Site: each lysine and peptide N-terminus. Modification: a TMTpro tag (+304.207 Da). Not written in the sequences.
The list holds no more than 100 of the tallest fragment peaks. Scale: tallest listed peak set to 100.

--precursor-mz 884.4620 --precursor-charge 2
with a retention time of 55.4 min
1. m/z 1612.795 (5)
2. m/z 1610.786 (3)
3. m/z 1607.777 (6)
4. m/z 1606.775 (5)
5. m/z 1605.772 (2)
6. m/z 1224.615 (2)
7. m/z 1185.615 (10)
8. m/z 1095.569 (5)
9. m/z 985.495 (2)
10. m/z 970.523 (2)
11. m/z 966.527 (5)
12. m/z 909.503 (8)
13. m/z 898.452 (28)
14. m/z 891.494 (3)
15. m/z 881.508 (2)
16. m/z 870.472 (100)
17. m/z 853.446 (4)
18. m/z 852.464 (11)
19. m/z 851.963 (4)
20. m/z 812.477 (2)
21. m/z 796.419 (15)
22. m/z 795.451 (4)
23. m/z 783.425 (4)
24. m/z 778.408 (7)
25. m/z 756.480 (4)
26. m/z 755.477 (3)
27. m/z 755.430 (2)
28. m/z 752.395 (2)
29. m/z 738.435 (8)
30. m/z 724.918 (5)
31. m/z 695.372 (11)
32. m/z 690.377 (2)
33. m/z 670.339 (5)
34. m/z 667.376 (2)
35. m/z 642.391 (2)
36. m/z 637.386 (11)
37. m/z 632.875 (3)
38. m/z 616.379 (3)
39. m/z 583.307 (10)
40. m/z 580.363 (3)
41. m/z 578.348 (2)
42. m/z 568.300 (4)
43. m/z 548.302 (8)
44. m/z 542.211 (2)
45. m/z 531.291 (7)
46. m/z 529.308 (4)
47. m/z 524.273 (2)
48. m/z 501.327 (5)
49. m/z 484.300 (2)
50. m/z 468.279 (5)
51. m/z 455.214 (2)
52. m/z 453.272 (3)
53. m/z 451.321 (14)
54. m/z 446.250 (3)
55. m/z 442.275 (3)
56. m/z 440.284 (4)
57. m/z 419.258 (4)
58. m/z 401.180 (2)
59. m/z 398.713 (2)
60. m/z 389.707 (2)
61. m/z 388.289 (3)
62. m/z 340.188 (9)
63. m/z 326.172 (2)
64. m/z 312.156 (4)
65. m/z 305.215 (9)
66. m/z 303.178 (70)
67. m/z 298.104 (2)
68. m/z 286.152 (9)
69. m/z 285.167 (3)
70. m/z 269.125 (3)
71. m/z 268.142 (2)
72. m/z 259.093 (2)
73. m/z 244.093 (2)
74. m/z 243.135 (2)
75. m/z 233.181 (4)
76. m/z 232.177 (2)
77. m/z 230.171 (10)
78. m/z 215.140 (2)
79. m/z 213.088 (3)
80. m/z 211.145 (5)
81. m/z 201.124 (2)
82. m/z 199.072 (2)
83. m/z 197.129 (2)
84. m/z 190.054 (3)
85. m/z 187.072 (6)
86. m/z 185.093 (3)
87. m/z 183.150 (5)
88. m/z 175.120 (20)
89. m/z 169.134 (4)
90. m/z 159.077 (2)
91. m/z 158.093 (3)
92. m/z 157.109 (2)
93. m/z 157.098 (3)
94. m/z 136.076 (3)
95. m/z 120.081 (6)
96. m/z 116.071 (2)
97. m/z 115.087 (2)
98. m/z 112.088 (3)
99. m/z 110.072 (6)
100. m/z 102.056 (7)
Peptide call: YDSLDPLELDQR (prob. 0.99)
Modifications: only the fixed ones; Calculated mass: 1766.9011 Da; Mass error: +4.7 ppm; Species: Mus musculus
Ion assignments:
870.472 → y7
303.178 → y2
898.452 → b5
175.120 → y1
852.464 → y7-H2O
1185.615 → y10
583.307 → b2
340.188 → internal PLE
305.215 → cleaved tag
286.152 → y2-NH3
531.291 → y4
102.056 → Imm-E
183.150 → internal PL-CO
468.279 → b1
670.339 → b3
211.145 → internal PL
783.425 → b4
568.300 → internal PLELD
853.446 → y7-NH3
440.284 → a1
185.093 → internal DP-CO
285.167 → y2-H2O
453.272 → internal PLEL
158.093 → y1-NH3
136.076 → Imm-Y
213.088 → internal DP
112.088 → Imm-R-NH3
244.093 → internal DQ
243.135 → internal LE
326.172 → internal LDP
985.495 → y8
215.140 → internal LE-CO
157.109 → y1-H2O
455.214 → internal DPLE
755.430 → a4
201.124 → internal SL
401.180 → y3-NH3

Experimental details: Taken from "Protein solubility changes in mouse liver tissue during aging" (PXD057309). The sample was sourced from Mus musculus. Sample details: run type: fraction series; material: liver; fraction: 22. Proteins were cut into peptides with trypsin. The measurements used Orbitrap Exploris 480 as the mass spectrometer and HCD for fragmentation.